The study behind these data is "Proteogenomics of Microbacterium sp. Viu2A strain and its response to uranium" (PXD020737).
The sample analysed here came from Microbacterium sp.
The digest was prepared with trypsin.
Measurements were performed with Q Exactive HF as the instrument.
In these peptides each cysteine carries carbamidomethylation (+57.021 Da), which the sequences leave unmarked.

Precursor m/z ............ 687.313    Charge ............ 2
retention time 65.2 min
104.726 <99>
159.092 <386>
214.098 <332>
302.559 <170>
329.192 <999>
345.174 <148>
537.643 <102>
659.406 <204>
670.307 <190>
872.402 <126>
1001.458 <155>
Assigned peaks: 329.192 y3 +PGR | 670.307 y6 +PED | 872.402 y8 +TT | 1001.458 y9 +E | 345.174 a2 | 159.092 imm W
Possible peptides:
1) WWETTPEDPGR | 90%
Modified residues: none
Formula: C62H84N16O20
Matched intensity: 69%
Backbone bonds with an ion: 4 of 10
Order not shown by the fragments: P6-D8, P9-R11